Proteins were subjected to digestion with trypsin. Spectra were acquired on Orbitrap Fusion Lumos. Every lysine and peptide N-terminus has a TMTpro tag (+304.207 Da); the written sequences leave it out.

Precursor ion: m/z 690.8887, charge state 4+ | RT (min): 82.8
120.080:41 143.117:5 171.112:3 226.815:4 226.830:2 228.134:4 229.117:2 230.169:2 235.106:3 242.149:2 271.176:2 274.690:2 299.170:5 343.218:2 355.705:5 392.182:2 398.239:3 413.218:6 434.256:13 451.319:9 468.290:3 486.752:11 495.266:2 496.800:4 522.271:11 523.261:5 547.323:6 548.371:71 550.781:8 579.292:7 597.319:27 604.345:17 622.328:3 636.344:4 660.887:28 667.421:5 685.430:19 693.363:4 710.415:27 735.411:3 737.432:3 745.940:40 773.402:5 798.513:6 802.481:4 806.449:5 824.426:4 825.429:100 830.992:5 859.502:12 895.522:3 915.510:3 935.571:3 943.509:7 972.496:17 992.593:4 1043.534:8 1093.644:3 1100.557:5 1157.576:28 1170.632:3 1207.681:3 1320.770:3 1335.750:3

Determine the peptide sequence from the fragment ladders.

With m/z 690.8887 and charge 4+, the precursor has a neutral mass of 2759.526 Da.

y-ion ladder, read starting at the C-terminus, from H2O plus a proton (19.018):
y1 451.319: +432.301 = K(+304.21)
y2 548.371: +97.052 = P
y3 685.430: +137.059 = H
y4 798.513: +113.083 = L/I
y5 935.571: +137.058 = H
y6 992.593: +57.022 = G
y7 1093.644: +101.051 = T
y8 1207.681: +114.037 = N
y9 1320.770: +113.089 = L/I
Last y -> MH+ (whole peptide): 1439.76 = a gap, left open

Reading from the N-terminal end, the b series starts at a proton (1.007):
b1 434.256: +433.249 = E with the terminal +304.21
b2 597.319: +163.063 = Y
b4 825.429: +228.110 = a gap (could be D + L/I, or E + V, or M + P, in either order)
b5 972.496: +147.067 = F
b6 1043.534: +71.038 = A
b7 1100.557: +57.023 = G
b8 1157.576: +57.019 = G

Across the two ladders, b 1157.576 to the complement of y 1320.770: 283.19 = a gap, left open

Reading, N- to C-terminus: EY[gap 228.110]FAGG[gap 283.19]LNTGHLHPK (unresolved stretches are given as masses). Leu and Ile weigh the same, so both are written L.

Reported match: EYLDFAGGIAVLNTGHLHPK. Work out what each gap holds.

- LD: calculated 228.111, observed 228.110
- IAV: calculated 283.190, observed 283.19
Calculated mass 2759.526 Da; observed 2759.526 Da.

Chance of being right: 99%
Assignments:
451.319	y1
548.371	y2
274.690	y2++
685.430	y3
343.218	y3++
798.513	y4
935.571	y5
468.290	y5++
992.593	y6
496.800	y6++
1093.644	y7
547.323	y7++
1207.681	y8
604.345	y8++
1320.770	y9
660.887	y9++
745.940	y11++
802.481	y12++
830.992	y13++
859.502	y14++
434.256	b1
597.319	b2
825.429	b4
972.496	b5
1043.534	b6
1100.557	b7
1157.576	b8
667.421	y3-H2O
737.432	y11-NH3++
143.117	internal GI-CO
171.112	internal GI
228.134	internal LN
229.117	internal LD
242.149	internal GIA
299.170	internal AGGI
392.182	internal YLD
398.239	internal AVLN
120.080	Imm-F